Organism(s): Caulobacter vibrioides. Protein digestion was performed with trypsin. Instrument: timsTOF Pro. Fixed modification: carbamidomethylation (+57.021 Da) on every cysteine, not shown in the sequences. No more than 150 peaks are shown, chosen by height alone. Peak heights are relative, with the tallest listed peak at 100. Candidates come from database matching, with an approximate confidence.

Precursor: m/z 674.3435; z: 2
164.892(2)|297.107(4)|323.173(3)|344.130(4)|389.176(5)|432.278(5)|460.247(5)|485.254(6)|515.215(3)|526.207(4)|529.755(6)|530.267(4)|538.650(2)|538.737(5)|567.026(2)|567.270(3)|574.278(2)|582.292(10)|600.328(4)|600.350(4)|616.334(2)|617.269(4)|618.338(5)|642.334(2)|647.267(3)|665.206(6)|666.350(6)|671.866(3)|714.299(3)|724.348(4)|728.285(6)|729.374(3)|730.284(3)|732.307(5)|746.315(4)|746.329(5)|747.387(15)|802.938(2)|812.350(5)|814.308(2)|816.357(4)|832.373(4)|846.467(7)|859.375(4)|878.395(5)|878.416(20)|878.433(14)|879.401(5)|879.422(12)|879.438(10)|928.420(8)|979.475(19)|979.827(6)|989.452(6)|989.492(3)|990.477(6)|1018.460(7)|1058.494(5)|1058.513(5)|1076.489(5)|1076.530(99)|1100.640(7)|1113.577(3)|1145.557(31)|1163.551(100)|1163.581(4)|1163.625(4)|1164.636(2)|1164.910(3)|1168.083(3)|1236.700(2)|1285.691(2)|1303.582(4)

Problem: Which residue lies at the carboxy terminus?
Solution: Lysine, written K.

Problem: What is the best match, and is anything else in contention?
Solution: ALSPTMEEGTLAK, confident, 99%

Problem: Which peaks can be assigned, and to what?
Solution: 1163.55 [y11] | 1076.53 [y10] | 1145.56 [y11-H2O] | 979.48 [y9] | 747.39 [y7] | 878.43 [y8] | 879.44 [y8 13C] | 582.29 [y11^2+] | 529.76 [y10-H2O^2+] | 618.34 [y6] | 432.28 [y4] | 1058.51 [y10-H2O] | 600.33 [y6-H2O] | 859.38 [b8] | 729.37 [y7-H2O]